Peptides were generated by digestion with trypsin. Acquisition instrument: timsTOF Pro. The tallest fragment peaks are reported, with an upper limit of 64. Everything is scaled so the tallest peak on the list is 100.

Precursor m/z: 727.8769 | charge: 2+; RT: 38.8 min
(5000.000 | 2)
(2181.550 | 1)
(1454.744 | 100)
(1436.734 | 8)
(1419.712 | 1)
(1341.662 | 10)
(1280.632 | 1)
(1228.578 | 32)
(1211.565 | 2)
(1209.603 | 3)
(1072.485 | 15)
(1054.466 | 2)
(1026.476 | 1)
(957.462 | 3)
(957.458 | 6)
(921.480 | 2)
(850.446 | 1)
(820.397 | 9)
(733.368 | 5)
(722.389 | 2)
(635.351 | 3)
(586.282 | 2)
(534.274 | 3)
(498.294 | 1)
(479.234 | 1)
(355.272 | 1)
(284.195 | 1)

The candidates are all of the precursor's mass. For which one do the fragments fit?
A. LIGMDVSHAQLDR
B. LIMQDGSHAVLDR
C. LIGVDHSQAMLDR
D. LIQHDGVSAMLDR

Option: C; peptide: LIGVDHSQAMLDR.

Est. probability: 99%
Marked peaks: parent at 1454.744 | y11 at 1228.578 | y9 at 1072.485 | y12 at 1341.662 | y7 at 820.397 | y8 at 957.458 | y6 at 733.368 | b6 at 635.351 | y4 at 534.274 | y9-H2O at 1054.466 | b7 at 722.389 | y10++ at 586.282 | b9 at 921.480 | b3 at 284.195 | y8++ at 479.234 | b12 at 1280.632 | b5 at 498.294 | b8 at 850.446